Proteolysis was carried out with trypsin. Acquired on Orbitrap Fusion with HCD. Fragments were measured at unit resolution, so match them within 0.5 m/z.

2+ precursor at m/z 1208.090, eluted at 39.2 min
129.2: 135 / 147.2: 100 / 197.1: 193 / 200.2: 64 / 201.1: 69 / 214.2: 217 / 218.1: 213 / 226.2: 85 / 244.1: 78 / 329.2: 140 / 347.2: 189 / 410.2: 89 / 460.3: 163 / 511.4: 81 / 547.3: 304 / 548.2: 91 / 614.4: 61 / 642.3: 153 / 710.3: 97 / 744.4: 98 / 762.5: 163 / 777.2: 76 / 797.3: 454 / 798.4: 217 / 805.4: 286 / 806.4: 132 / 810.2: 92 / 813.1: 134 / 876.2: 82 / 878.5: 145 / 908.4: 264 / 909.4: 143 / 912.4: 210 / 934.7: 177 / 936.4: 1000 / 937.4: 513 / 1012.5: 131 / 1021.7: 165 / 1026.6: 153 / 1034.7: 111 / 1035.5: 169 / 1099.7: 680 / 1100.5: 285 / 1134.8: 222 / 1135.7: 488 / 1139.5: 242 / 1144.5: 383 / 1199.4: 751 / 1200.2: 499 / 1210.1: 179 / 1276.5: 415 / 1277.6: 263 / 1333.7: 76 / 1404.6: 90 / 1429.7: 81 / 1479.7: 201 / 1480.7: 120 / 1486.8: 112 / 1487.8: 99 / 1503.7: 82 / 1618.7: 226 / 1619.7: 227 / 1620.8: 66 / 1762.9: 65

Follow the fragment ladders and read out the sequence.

In neutral form, the 2+ precursor at m/z 1208.090 has a mass of 2414.165 Da.

Take water plus a proton (19.018) as the start and read the y series from the C-terminus:
y1 147.2: +128.2 = K/Q
y2 218.1: +70.9 = A
y3 347.2: +129.1 = E
y4 460.3: +113.1 = L/I
y5 547.3: +87.0 = S
y6 710.3: +163.0 = Y
y7 797.3: +87.0 = S
y8 912.4: +115.1 = D
y10 1139.5: +227.1 = tentatively A + R, or K/Q + V, or L/I + N, order unknown
y ion 1479.7: +340.2 = a gap of unknown composition
MH+ - last y ion: 935.5 = a gap of unknown composition

b series, N-terminal end first, starting from the mass of a proton (1.007):
b2 214.2: +213.2 = tentatively G + R, or N + V, order unknown
b4 410.2: +196.0 = tentatively P + V, order unknown
b5 511.4: +101.2 = T
b6 642.3: +130.9 = M
b7 805.4: +163.1 = Y
b8 936.4: +131.0 = M
b ion 1276.5: +340.1 = a gap of unknown composition
b ion 1404.6: +128.1 = K/Q
b ion 1503.7: +99.1 = V
b ion 1618.7: +115.0 = D

These singly charged ions give only part of the sequence: [213.2][196.0]TMYM[340.1](K/Q)VDSYSLEA(K/Q). L is written for L/I.

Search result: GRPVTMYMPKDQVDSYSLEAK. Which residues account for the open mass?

213.2 = GR (calculated 213.123)
196.0 = PV (calculated 196.121)
340.1 = PKD (calculated 340.175)
Total: 2414.161 Da calculated, 2414.165 Da from the precursor.

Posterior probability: 99%
Peak assignments:
y1 147.2
y2 218.1
y3 347.2
y4 460.3
y5 547.3
y6 710.3
y7 797.3
y8 912.4
y10 1139.5
y13 1479.7
b2 214.2
b4 410.2
b5 511.4
b6 642.3
b7 805.4
b8 936.4
b11 1276.5
b12 1404.6
b13 1503.7
b14 1618.7
b19++ 1099.7
y2-H2O 200.2
y2-NH3 201.1
y3-H2O 329.2
y15-H2O++ 878.5
b2-NH3 197.1
b10-NH3 1144.5
a6 614.4
a8 908.4
precursor-H2O++ 1199.4
y5 iso1 548.2
y7 iso1 798.4
b7 iso1 806.4
b8 iso1 937.4
b11 iso1 1277.6
y13 iso1 1480.7
b14 iso1 1619.7